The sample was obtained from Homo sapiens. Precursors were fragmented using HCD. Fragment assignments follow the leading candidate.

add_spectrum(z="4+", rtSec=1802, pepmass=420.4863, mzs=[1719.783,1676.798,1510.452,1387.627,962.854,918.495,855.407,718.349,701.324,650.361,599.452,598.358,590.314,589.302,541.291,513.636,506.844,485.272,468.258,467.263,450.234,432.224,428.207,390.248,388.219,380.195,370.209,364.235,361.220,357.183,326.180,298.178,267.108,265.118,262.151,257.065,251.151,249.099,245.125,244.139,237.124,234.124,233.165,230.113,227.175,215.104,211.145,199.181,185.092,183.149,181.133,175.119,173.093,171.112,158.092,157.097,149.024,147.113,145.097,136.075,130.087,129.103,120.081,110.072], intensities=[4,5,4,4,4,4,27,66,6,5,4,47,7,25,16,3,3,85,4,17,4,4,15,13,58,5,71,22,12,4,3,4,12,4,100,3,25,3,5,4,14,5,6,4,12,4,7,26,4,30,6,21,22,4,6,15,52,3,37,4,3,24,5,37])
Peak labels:
175.119 y1 +R
262.151 y2 +S
361.220 y3 +V
589.302 y5 +NN
718.349 y6 +E
855.407 y7 +H
428.207 y7^2
541.291 y9^2 +IL
388.219 b4
485.272 b5 +P
598.358 b6 +I
158.092 y1-NH3
244.139 y2-H2O
245.125 y2-NH3
701.324 y6-NH3
370.209 b4-H2O
467.263 b5-H2O
145.097 int TA-CO
157.097 int SP-CO
173.093 int TA
183.149 int PI-CO
185.092 int SP
199.181 int II-CO
211.145 int PI
227.175 int II
249.099 int HE-H2O
251.151 int LH
267.108 int HE
298.178 int SPI
364.235 int ILH
380.195 int LHE
110.072 immonium H
Leading candidate: KTASPIILHENNVSR 99%
Chemical formula: C72H123N23O23 | Calculated mass: 1677.9162 Da | Precursor error: -0.1 ppm | Explained intensity: 79% | Protein: Mediator of RNA polymerase II transcription subunit 1 (MED1, Q15648) | Protein positions: 235-249 | Protein's organism: Homo sapiens